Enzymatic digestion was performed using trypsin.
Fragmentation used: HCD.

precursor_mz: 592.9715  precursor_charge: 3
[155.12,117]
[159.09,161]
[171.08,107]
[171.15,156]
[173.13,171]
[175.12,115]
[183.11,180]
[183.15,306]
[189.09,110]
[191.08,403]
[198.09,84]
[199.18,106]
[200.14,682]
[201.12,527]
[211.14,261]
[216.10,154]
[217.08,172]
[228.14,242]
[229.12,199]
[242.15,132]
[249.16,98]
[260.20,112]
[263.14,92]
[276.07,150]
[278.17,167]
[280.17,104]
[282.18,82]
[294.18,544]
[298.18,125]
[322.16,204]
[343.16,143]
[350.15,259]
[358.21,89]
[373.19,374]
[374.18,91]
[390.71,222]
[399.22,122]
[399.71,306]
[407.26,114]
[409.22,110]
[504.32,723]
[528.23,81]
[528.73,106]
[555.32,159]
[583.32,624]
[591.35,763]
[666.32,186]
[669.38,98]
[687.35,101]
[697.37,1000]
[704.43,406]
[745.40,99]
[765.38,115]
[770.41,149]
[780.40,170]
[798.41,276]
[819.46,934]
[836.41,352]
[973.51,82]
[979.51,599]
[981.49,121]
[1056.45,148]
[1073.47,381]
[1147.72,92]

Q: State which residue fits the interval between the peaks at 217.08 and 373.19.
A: The spacing comes out at 156.11. That corresponds to arginine (R), residue mass 156.10.

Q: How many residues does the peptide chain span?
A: A total of 15 residues.

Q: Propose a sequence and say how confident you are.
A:
#1 TDRPLNTC(+57.02)DISPLFK - 0.99

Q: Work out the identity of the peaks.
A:
m/z 294.18: y2
m/z 407.26: y3
m/z 504.32: y4
m/z 591.35: y5
m/z 704.43: y6
m/z 819.46: y7
m/z 979.51: y8
m/z 217.08: b2
m/z 373.19: b3
m/z 583.32: b5
m/z 697.37: b6
m/z 798.41: b7
m/z 399.71: b7^2
m/z 1073.47: b9
m/z 780.40: b7-H2O
m/z 390.71: b7-H2O^2
m/z 1056.45: b9-NH3
m/z 528.23: b9-H2O^2
m/z 528.73: b9-NH3^2
m/z 189.09: a2
m/z 173.13: int IS-CO
m/z 183.11: int IS-H2O
m/z 183.15: int PL-CO
m/z 198.09: int NT-H2O
m/z 200.14: int LN-CO
m/z 201.12: int IS
m/z 211.14: int PL
m/z 216.10: int NT
m/z 228.14: int LN
m/z 229.12: int DI
m/z 276.07: int C(+57.02)D
m/z 280.17: int ISP-H2O
m/z 298.18: int ISP
m/z 358.21: int PLF

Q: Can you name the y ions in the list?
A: y2, y3, y4, y5, y6, y7 and y8.

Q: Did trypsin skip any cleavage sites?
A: Zero.

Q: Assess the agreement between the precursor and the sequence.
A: The m/z calculates to 592.9698, so the error is +2.8 ppm.

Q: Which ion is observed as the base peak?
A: The peak at m/z 697.37 is b6: the first 6 residues (TDRPLN), charge 1+.